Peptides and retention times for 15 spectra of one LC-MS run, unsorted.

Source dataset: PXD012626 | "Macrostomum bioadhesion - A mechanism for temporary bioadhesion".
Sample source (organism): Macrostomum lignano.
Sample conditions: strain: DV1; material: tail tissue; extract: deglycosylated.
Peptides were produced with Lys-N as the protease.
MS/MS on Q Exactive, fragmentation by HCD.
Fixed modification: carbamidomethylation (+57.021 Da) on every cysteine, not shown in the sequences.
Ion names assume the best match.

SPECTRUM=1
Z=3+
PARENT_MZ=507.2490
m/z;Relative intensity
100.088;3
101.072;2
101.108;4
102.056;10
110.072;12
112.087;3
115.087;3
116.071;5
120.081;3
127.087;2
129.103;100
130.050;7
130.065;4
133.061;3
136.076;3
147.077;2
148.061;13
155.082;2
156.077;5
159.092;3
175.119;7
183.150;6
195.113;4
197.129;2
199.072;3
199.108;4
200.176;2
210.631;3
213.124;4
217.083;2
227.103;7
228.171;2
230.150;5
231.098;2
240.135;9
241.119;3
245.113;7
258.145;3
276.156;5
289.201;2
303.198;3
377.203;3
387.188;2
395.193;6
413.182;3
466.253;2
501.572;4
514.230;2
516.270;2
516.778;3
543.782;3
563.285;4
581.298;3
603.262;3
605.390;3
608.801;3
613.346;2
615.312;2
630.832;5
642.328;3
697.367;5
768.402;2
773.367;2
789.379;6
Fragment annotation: 148.061 (y_1 +E); 276.156 (y_2 +K); 377.203 (y_3 +T); 563.285 (y_4 +W); 789.379 (y_6 +PE); 395.193 (y_6(2+)); 258.145 (b_2 +KE); 387.188 (b_3 +E); 603.262 (b_5 +SE); 130.050 (y_1-H2O); 240.135 (b_2-H2O); 241.119 (b_2-NH3); 101.108 (a_1); 230.150 (a_2); 501.572 (precursor-NH3(3+)); 413.182 (int(PEW)); 514.230 (int(PEWT)); 642.328 (int(PEWTK)); 102.056 (imm E); 159.092 (imm W)
Rank 1: KEESEKPEWTKE
How sure: 0.99
Retention time: 18.9 min

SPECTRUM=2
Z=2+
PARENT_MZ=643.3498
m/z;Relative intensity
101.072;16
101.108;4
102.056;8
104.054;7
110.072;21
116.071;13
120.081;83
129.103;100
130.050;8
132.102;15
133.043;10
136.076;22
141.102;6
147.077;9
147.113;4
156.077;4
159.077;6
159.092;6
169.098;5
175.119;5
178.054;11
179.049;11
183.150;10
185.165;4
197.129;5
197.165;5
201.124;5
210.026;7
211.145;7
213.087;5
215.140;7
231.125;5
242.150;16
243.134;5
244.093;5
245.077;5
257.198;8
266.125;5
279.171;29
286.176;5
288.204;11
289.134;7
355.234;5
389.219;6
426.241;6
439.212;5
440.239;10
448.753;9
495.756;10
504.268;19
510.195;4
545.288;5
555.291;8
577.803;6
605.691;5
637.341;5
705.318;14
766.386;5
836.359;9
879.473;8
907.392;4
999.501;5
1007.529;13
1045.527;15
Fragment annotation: 132.102 (y_1 +L); 279.171 (y_2 +F); 257.198 (b_2 +KK); 637.341 (b_5 +HQD); 766.386 (b_6 +E); 879.473 (b_7 +L); 440.239 (b_7(2+)); 1007.529 (b_8 +Q); 504.268 (b_8(2+)); 577.803 (b_9(2+) +F); 389.219 (y_3-H2O); 495.756 (b_8-NH3(2+)); 101.108 (a_1); 510.195 (int(HQDE)); 101.072 (imm Q); 102.056 (imm E); 110.072 (imm H); 120.081 (imm F)
Rank 1: KKHQDELQFL
How sure: 0.99
Retention time: 32.4 min

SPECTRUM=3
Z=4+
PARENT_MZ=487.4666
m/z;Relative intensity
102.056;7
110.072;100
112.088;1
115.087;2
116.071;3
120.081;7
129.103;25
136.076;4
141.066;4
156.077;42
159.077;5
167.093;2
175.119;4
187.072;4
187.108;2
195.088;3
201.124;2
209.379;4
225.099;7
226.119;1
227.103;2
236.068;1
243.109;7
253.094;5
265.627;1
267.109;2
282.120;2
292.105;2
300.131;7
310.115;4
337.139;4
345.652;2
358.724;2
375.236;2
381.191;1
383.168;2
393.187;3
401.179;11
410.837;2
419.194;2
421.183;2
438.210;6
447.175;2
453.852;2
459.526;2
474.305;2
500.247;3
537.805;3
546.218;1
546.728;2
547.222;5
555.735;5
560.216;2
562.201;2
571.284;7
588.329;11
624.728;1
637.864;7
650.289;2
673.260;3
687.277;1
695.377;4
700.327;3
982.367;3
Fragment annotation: 156.077 (y_1 +H); 243.109 (y_2 +S); 300.131 (y_3 +G); 401.179 (y_4 +T); 500.247 (y_5 +V); 571.284 (y_6 +A); 700.327 (y_7 +E); 419.194 (y_8(2+) +H); 438.210 (b_4); 345.652 (b_6(2+) +HD); 555.735 (b_10(2+)); 459.526 (b_12(3+) +HE); 225.099 (y_2-H2O); 282.120 (y_3-H2O); 383.168 (y_4-H2O); 226.119 (b_2-H2O); 227.103 (b_2-NH3); 421.183 (b_4-NH3); 337.139 (b_6-NH3(2+)); 546.728 (b_10-H2O(2+)); 547.222 (b_10-NH3(2+)); 141.066 (int(AS-H2O)); 159.077 (int(AS)); 167.093 (int(GH-CO)); 187.072 (int(DA)); 195.088 (int(GH)); 201.124 (int(VT)); 253.094 (int(HD)); 267.109 (int(HE)); 310.115 (int(DGH)); 447.175 (int(DGHH)); 102.056 (imm E); 110.072 (imm H); 120.081 (imm F)
Rank 1: KDGHHDASFDHEAVTGSH
How sure: 0.99
Retention time: 16.9 min

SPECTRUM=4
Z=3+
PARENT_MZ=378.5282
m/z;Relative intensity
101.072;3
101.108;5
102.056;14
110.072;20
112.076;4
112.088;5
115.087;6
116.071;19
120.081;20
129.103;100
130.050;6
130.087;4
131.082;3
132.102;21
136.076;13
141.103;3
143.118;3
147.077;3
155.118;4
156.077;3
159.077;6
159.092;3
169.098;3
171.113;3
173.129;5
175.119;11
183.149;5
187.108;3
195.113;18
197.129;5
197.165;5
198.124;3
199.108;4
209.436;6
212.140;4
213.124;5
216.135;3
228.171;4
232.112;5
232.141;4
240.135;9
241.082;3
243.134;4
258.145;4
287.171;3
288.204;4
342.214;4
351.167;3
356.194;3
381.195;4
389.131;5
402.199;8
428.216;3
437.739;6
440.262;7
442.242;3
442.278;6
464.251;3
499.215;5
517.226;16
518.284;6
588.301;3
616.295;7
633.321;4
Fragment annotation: 132.102 (y_1 +L); 518.284 (y_4 +KEE); 216.135 (b_2 +KS); 287.171 (b_3 +A); 402.199 (b_4 +D); 517.226 (b_5 +D); 616.295 (b_6 +V); 243.134 (y_2-H2O); 198.124 (b_2-H2O); 199.108 (b_2-NH3); 499.215 (b_5-H2O); 428.216 (b_8-H2O(2+)); 101.108 (a_1); 588.301 (a_6); 102.056 (imm E)
Rank 1: KSADDVKEEL
How sure: 0.99
Retention time: 23.0 min

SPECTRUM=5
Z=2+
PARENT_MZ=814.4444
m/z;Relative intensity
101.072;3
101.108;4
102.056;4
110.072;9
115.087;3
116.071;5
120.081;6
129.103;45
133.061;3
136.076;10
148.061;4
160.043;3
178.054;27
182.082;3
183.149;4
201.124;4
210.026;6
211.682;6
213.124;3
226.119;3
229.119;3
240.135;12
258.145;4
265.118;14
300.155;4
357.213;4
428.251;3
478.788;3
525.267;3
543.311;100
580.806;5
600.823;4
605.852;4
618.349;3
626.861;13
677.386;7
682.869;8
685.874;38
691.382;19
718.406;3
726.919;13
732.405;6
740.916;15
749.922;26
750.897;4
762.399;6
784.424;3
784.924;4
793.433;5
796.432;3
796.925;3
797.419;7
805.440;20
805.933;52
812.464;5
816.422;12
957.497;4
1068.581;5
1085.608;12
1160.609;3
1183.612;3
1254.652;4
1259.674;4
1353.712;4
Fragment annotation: 148.061 (y_1 +E); 816.422 (y_7); 1085.608 (y_9 +LR); 543.311 (y_9(2+)); 600.823 (y_10(2+) +D); 685.874 (y_12(2+) +VA); 258.145 (b_2 +KE); 357.213 (b_3 +V); 428.251 (b_4 +A); 812.464 (b_7 +DLR); 626.861 (b_11(2+)); 691.382 (b_12(2+) +E); 740.916 (b_13(2+) +V); 229.119 (y_2-H2O); 1068.581 (y_9-NH3); 1183.612 (y_10-NH3); 1254.652 (y_11-NH3); 1353.712 (y_12-NH3); 240.135 (b_2-H2O); 525.267 (b_5-H2O); 618.349 (b_11-NH3(2+)); 682.869 (b_12-NH3(2+)); 732.405 (b_13-NH3(2+)); 101.108 (a_1); 805.440 (precursor-H2O(2+)); 805.933 (precursor-NH3(2+)); 300.155 (int(EVA)); 102.056 (imm E)
Rank 1: KEVADLRGNLREVE
How sure: 0.99
Retention time: 28.1 min

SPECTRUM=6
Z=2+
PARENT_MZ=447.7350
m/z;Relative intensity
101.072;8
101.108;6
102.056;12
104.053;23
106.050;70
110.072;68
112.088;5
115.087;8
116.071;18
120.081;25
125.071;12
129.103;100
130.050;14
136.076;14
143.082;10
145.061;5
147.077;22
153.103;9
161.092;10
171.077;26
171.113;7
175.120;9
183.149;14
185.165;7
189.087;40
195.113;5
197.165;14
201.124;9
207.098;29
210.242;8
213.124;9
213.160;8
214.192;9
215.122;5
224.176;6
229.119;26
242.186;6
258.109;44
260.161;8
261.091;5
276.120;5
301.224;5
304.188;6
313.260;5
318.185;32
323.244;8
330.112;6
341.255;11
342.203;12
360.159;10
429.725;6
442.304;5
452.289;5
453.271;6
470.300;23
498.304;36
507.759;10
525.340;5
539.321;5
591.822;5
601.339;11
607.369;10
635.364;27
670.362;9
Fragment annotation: 106.050 (y_1 +S); 207.098 (y_2 +T); 242.186 (b_2 +KI); 341.255 (b_3 +V); 470.300 (b_4 +E); 601.339 (b_5 +M); 189.087 (y_2-H2O); 276.120 (y_3-H2O); 224.176 (b_2-H2O); 323.244 (b_3-H2O); 452.289 (b_4-H2O); 453.271 (b_4-NH3); 670.362 (b_6-H2O); 101.108 (a_1); 214.192 (a_2); 313.260 (a_3); 442.304 (a_4); 342.203 (int(IVE)); 360.159 (int(VEM)); 102.056 (imm E); 104.053 (imm M)
Rank 1: KIVEMSTS
How sure: 0.99
Retention time: 22.7 min

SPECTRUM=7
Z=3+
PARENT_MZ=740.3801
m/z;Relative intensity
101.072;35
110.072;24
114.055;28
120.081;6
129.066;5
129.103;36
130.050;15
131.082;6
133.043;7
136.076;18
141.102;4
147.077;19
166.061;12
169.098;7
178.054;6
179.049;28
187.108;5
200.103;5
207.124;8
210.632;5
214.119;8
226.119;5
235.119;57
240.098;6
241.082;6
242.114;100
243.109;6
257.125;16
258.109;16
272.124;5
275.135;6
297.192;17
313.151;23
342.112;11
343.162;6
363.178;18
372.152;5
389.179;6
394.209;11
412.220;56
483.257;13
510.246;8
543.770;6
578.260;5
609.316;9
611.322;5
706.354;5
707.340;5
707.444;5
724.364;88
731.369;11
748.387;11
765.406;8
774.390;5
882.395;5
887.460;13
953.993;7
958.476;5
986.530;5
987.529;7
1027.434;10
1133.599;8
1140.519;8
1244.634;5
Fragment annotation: 147.077 (y_1 +Q); 275.135 (y_2 +Q); 389.179 (y_3 +N); 731.369 (y_6 +KDV); 887.460 (y_8 +GV); 986.530 (y_9 +V); 1133.599 (y_10 +F); 748.387 (y_13(2+) +PHQ); 953.993 (y_17(2+)); 114.055 (b_1 +[Acetyl]-A); 242.114 (b_2 +Q); 313.151 (b_3 +A); 724.364 (b_7); 958.476 (b_9 +PH); 543.770 (b_10(2+) +Q); 129.066 (y_1-H2O); 130.050 (y_1-NH3); 257.125 (y_2-H2O); 258.109 (y_2-NH3); 372.152 (y_3-NH3); 1244.634 (y_11-NH3); 706.354 (b_7-H2O); 707.340 (b_7-NH3); 214.119 (a_2); 141.102 (int(AP-CO)); 169.098 (int(AP)); 200.103 (int(QA)); 207.124 (int(PH-CO)); 235.119 (int(PH)); 243.109 (int(NQ)); 297.192 (int(PAK)); 363.178 (int(PHQ)); 412.220 (int(PAKD)); 510.246 (int(PHQF)); 609.316 (int(PHQFV)); 101.072 (imm Q); 110.072 (imm H); 120.081 (imm F)
Rank 1: [Acetyl]-AQAPAKDPHQFVGVKDVNQQ
How sure: 0.99
Retention time: 29.3 min

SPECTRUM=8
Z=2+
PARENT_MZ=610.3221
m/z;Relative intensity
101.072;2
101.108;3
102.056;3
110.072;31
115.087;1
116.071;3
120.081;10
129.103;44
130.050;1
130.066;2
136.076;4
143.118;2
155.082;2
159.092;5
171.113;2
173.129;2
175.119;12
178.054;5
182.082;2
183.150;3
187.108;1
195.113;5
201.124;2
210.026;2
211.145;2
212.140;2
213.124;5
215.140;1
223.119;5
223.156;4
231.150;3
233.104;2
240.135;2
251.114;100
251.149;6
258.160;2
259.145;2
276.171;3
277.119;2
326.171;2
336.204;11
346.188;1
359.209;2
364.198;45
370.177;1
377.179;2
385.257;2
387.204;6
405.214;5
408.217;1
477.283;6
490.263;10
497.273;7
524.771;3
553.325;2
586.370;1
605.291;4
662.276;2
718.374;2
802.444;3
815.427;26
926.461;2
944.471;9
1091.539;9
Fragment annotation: 175.119 (y_1 +R); 377.179 (y_3 +SD); 490.263 (y_4 +I); 605.291 (y_5 +D); 718.374 (y_6 +I); 815.427 (y_7 +P); 408.217 (y_7(2+)); 944.471 (y_8 +E); 1091.539 (y_9 +F); 276.171 (b_2 +KF); 405.214 (b_3 +E); 926.461 (y_8-H2O); 258.160 (b_2-H2O); 259.145 (b_2-NH3); 387.204 (b_3-H2O); 101.108 (a_1); 326.171 (int(PID)); 102.056 (imm E); 120.081 (imm F)
Rank 1: KFEPIDISDR
How sure: 0.99
Retention time: 32.6 min

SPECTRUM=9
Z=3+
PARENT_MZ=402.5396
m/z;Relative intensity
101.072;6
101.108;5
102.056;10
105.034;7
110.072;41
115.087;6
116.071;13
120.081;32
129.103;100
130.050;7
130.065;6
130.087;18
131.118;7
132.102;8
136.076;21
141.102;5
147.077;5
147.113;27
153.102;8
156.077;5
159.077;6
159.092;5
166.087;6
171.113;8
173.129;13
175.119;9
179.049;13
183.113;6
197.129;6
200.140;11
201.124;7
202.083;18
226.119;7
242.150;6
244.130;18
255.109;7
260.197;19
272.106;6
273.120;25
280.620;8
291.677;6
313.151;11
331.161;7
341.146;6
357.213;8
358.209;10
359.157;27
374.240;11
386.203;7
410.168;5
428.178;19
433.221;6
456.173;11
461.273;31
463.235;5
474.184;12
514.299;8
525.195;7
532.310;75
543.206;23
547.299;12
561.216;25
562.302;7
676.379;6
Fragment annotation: 147.113 (y_1 +K); 260.197 (y_2 +L); 374.240 (y_3 +N); 461.273 (y_4 +S); 532.310 (y_5 +A); 244.130 (b_2 +KD); 359.157 (b_3 +D); 474.184 (b_4 +D); 561.216 (b_5 +S); 129.103 (y_1-H2O); 130.087 (y_1-NH3); 357.213 (y_3-NH3); 514.299 (y_5-H2O); 226.119 (b_2-H2O); 341.146 (b_3-H2O); 456.173 (b_4-H2O); 543.206 (b_5-H2O); 272.106 (b_5-H2O(2+)); 101.108 (a_1); 331.161 (a_3); 159.077 (int(AS)); 173.129 (int(SI-CO)); 183.113 (int(SI-H2O)); 201.124 (int(SI)); 202.083 (int(SN)); 255.109 (int(ASN-H2O)); 273.120 (int(ASN)); 386.203 (int(IASN))
Rank 1: KDDDSIASNLK
How sure: 0.99
Retention time: 23.5 min

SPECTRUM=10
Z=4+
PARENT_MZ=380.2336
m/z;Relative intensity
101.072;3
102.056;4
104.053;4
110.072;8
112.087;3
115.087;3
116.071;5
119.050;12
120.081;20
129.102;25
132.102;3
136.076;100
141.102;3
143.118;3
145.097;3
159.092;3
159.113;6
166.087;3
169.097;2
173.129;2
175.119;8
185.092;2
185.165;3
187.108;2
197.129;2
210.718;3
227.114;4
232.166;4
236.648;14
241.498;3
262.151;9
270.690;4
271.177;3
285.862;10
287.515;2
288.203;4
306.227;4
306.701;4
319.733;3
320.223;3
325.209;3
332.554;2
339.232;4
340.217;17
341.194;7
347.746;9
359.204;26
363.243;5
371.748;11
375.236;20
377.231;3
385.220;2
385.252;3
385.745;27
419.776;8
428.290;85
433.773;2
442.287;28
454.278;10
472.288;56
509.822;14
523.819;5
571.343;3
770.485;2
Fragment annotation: 132.102 (y_1 +I); 288.203 (y_2 +R); 375.236 (y_3 +S); 472.288 (y_4 +P); 236.648 (y_4(2+)); 270.690 (b_4(2+)); 320.223 (b_5(2+) +V); 770.485 (b_6 +M); 385.745 (b_6(2+)); 442.287 (b_7(2+) +L); 523.819 (b_8(2+) +Y); 271.177 (y_2-NH3); 454.278 (y_4-H2O); 377.231 (b_6-NH3(2+)); 433.773 (b_7-NH3(2+)); 185.092 (int(PS)); 341.194 (int(PSR)); 104.053 (imm M); 112.087 (imm R-NH3); 136.076 (imm Y)
Rank 1: KRVRVMLYPSRI
How sure: 0.99
Retention time: 27.5 min

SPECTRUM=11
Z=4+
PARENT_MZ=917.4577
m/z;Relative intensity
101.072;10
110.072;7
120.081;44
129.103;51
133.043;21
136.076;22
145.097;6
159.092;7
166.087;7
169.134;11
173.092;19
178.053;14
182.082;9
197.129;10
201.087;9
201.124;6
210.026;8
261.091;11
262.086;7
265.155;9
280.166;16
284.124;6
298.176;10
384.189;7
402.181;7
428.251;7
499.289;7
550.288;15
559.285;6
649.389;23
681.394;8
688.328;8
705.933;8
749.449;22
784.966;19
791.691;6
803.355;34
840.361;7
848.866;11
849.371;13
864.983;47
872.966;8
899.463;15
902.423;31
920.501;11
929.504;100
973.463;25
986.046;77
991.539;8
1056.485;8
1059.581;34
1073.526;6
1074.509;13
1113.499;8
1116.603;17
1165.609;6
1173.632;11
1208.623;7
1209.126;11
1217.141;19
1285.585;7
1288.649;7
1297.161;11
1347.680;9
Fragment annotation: 649.389 (y_12(2+)); 705.933 (y_13(2+) +I); 749.449 (y_14(2+) +S); 784.966 (y_15(2+) +A); 864.983 (y_16(2+) +C); 929.504 (y_17(2+) +E); 986.046 (y_18(2+) +I); 1059.581 (y_19(2+) +F); 1116.603 (y_20(2+) +N); 1173.632 (y_21(2+) +N); 1217.141 (y_22(2+) +S); 1297.161 (y_23(2+) +C); 1347.680 (y_24(2+) +T); 559.285 (b_6); 688.328 (b_7 +E); 803.355 (b_8 +D); 402.181 (b_8(2+)); 902.423 (b_9 +V); 973.463 (b_10 +A); 1074.509 (b_11 +T); 848.866 (b_16(2+)); 920.501 (y_17-H2O(2+)); 1208.623 (y_22-NH3(2+)); 1288.649 (y_23-NH3(2+)); 384.189 (b_4-NH3); 840.361 (b_16-NH3(2+)); 145.097 (int(AT-CO)); 173.092 (int(AT)); 201.087 (int(AE)); 201.124 (int(SI)); 262.086 (int(TC)); 101.072 (imm Q); 120.081 (imm F); 133.043 (imm C(cam)); 849.371 (b_16(2+) M+1); 1209.126 (y_22-NH3(2+) M+1)
Rank 1: KSANSAEDVATCSNNFIECASIGGLGLQTNRIRI
How sure: 0.99
Retention time: 50.4 min

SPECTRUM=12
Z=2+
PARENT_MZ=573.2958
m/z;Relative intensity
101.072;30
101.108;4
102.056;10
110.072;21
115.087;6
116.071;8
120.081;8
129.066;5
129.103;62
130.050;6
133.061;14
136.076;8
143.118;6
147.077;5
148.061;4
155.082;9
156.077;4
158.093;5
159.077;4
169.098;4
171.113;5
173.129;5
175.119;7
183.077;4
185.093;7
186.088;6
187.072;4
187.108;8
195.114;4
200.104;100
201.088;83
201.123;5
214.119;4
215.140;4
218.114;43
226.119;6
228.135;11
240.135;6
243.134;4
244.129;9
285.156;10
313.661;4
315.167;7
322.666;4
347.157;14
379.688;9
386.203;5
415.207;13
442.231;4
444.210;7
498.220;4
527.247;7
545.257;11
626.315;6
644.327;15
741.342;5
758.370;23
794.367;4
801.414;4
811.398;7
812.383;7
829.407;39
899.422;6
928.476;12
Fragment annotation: 218.114 (y_2 +QA); 244.129 (b_2 +KD); 315.167 (b_3 +A); 444.210 (b_4 +E); 545.257 (b_5 +T); 644.327 (b_6 +V); 322.666 (b_6(2+)); 758.370 (b_7 +N); 379.688 (b_7(2+)); 829.407 (b_8 +A); 415.207 (b_8(2+)); 928.476 (b_9 +V); 200.104 (y_2-H2O); 201.088 (y_2-NH3); 226.119 (b_2-H2O); 527.247 (b_5-H2O); 626.315 (b_6-H2O); 313.661 (b_6-H2O(2+)); 741.342 (b_7-NH3); 811.398 (b_8-H2O); 812.383 (b_8-NH3); 101.108 (a_1); 801.414 (a_8); 143.118 (int(AV-CO)); 158.093 (int(NA-CO)); 159.077 (int(DA-CO)); 171.113 (int(AV)); 173.129 (int(TV-CO)); 186.088 (int(NA)); 187.072 (int(DA)); 201.123 (int(TV)); 214.119 (int(VN)); 228.135 (int(VQ)); 285.156 (int(VNA)); 386.203 (int(TVNA)); 101.072 (imm Q); 102.056 (imm E)
Rank 1: KDAETVNAVQA
How sure: 0.99
Retention time: 21.7 min

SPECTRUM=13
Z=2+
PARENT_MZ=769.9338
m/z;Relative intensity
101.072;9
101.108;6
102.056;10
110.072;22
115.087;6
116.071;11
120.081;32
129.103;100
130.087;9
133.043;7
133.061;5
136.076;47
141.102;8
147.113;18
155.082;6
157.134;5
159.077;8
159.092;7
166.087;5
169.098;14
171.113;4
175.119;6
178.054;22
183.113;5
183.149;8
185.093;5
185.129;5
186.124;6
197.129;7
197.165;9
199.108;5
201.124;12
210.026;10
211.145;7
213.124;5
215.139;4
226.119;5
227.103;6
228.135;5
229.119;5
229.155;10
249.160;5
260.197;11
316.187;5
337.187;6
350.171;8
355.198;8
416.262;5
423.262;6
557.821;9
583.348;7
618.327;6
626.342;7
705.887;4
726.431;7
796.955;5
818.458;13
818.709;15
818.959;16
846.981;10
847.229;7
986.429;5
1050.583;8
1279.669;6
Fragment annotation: 147.113 (y_1 +K); 260.197 (y_2 +I); 423.262 (y_3 +Y); 1050.583 (y_9); 705.887 (y_12(2+) +FNV); 618.327 (b_5); 1279.669 (b_11); 129.103 (y_1-H2O); 130.087 (y_1-NH3); 101.108 (a_1); 102.056 (imm E); 120.081 (imm F); 136.076 (imm Y)
Rank 1: KFNVEKDIAAYIK
How sure: 0.99
Retention time: 40.4 min

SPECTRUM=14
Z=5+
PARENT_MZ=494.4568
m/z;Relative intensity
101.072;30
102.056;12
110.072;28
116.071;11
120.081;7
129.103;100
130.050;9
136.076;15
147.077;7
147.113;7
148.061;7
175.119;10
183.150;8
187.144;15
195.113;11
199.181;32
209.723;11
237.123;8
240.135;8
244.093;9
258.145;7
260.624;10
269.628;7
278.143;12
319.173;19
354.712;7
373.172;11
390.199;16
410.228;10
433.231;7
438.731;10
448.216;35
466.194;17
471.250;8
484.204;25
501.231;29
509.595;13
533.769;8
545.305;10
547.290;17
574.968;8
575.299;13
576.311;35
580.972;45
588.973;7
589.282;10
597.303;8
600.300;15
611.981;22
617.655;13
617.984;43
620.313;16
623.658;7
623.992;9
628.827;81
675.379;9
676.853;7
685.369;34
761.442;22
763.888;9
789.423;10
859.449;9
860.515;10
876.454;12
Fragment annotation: 319.173 (y_3 +GRS); 448.216 (y_4 +E); 576.311 (y_5 +K); 675.379 (y_6 +V); 789.423 (y_7 +N); 876.454 (y_8 +S); 438.731 (y_8(2+)); 471.250 (y_12(3+)); 763.888 (y_13(2+) +D); 509.595 (y_13(3+)); 547.290 (y_14(3+) +I); 580.972 (y_15(3+) +T); 623.658 (y_16(3+) +Q); 258.145 (b_2 +KE); 373.172 (b_3 +D); 501.231 (b_4 +Q); 600.300 (b_5 +V); 240.135 (b_2-H2O); 484.204 (b_4-NH3); 101.072 (imm Q); 102.056 (imm E); 110.072 (imm H); 623.992 (y_16(3+) M+1)
Rank 1: KEDQVQTIDRLHESNVKEGRS
How sure: 0.99
Retention time: 21.8 min

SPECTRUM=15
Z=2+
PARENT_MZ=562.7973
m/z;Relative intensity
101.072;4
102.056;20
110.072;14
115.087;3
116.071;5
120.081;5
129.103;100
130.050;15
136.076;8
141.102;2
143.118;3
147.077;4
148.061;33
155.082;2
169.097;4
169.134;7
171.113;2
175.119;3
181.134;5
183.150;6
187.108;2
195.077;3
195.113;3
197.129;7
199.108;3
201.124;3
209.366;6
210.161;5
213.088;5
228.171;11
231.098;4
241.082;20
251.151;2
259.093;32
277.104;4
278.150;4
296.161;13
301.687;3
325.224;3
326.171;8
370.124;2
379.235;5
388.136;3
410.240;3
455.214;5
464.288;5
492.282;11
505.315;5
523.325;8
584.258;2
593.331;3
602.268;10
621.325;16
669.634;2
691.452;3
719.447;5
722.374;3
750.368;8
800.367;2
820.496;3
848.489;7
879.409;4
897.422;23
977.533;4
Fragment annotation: 148.061 (y_1 +E); 277.104 (y_2 +E); 602.268 (y_5 +PVE); 800.367 (y_7 +PT); 897.422 (y_8 +P); 228.171 (b_2 +KV); 325.224 (b_3 +P); 523.325 (b_5 +PT); 719.447 (b_7 +PV); 848.489 (b_8 +E); 977.533 (b_9 +E); 130.050 (y_1-H2O); 259.093 (y_2-H2O); 388.136 (y_3-H2O); 584.258 (y_5-H2O); 879.409 (y_8-H2O); 210.161 (b_2-H2O); 505.315 (b_5-H2O); 301.687 (b_6-H2O(2+)); 691.452 (a_7); 820.496 (a_8); 278.150 (int(PPT-H2O)); 296.161 (int(PPT)); 326.171 (int(PVE)); 455.214 (int(PVEE)); 492.282 (int(PPTPV)); 621.325 (int(PPTPVE)); 102.056 (imm E)
Rank 1: KVPPTPVEEE
How sure: 0.99
Retention time: 23.3 min